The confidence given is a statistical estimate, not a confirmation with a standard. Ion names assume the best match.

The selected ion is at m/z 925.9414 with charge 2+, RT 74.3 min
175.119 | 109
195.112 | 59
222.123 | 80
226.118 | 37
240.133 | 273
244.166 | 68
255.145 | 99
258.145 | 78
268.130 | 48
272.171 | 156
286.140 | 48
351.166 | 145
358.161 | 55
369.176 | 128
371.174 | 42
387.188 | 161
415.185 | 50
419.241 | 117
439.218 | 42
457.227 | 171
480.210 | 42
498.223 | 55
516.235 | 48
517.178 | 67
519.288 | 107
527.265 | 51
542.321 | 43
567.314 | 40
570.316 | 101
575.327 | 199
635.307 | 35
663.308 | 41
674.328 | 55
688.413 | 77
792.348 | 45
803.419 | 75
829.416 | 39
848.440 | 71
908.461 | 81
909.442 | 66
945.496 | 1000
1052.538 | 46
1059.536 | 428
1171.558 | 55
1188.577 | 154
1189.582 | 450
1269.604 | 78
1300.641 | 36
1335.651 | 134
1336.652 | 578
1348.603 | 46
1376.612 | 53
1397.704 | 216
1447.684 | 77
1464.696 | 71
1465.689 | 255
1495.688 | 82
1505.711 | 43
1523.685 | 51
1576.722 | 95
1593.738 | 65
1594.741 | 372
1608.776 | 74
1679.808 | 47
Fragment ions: y1 at 175.119; b2-H2O at 240.133; y2-NH3 at 255.145; b2 at 258.145; y2 at 272.171; b3-H2O at 369.176; internal PC(cam)L at 371.174; b3 at 387.188; y3 at 419.241; b4-H2O at 498.223; b4 at 516.235; internal PC(cam)LGV at 527.265; y5 at 575.327; y6 at 688.413; b6 at 792.348; y7 at 848.440; y8 at 945.496; y9 at 1059.536; y10-NH3 at 1171.558; y10 at 1188.577; y11 at 1335.651; y12-NH3 at 1447.684; y12 at 1464.696; y13-NH3 at 1576.722; y13 at 1593.738
First choice: EKEEFENPC(cam)LGVFPR
Confidence: very strong, 99%
Alternative assignments: n/a
Modifications: carbamidomethylation on C9 | Molecular formula: C82H123N21O26S | Error: +0.7 ppm | Share of listed intensity explained: 49% | Bond coverage: 12 of 14 | Measured neutral mass: 1849.868 Da

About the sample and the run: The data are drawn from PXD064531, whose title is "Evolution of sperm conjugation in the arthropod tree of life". Experimental condition: organism: Cuerna striata; material: spermatostyles (pooled from several males); extract: SDS-PAGE gel slice, in-gel tryptic digest; fraction: gel slice 2. Protease for the digest: trypsin. The mass spectrometer was Orbitrap Fusion Lumos.